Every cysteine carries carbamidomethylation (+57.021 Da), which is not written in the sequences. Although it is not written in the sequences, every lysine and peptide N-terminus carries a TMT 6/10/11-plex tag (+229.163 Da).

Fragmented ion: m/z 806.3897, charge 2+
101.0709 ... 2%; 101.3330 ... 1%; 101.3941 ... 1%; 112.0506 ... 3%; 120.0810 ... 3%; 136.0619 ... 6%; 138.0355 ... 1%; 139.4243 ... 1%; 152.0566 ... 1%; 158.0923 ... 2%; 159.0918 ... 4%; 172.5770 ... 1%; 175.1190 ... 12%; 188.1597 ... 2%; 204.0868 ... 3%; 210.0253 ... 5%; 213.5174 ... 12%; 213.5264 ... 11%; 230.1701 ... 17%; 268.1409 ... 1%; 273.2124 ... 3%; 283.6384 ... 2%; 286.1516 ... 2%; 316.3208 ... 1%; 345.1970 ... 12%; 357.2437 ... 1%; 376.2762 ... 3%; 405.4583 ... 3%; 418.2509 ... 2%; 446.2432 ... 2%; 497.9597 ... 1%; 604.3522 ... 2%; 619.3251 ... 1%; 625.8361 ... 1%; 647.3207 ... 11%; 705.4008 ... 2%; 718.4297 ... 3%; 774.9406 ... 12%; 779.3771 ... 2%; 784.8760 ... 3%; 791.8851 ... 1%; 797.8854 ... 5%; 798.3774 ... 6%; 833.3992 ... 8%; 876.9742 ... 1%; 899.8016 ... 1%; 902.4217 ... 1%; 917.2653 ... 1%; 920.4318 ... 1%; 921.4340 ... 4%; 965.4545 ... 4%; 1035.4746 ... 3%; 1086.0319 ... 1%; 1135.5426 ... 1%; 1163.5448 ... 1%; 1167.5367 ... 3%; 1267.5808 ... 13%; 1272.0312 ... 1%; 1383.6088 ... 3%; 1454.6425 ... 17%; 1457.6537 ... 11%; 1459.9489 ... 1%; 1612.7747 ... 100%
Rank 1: DTSNWSNQFQR
Match probability: 99%
Mods: only the fixed ones; Protein: Partitioning defective 3 homolog (PARD3, Q8TEW0); Location: 205-215; Residues the ladder does not order: S3-N4, N7-Q10
Interpreted peaks:
mz,ion
101.0709,Q immonium
120.0810,F immonium
158.0923,y(1)-17
159.0918,W immonium
175.1190,y(1)
230.1701,tag ion
286.1516,y(2)-17
345.1970,b(1)
418.2509,a(2)
446.2432,b(2)
619.3251,a(4)
647.3207,b(4)
779.3771,y(6)
833.3992,b(5)
902.4217,b(6)-18
920.4318,b(6)
965.4545,y(7)
1267.5808,y(10)

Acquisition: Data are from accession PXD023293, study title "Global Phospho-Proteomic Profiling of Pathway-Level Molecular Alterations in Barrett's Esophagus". Origin (species): Homo sapiens. The enzyme used for digestion was trypsin. Measured on Q Exactive HF-X. Multiply charged fragments may be listed at their singly charged m/z, since the data were charge-deconvoluted.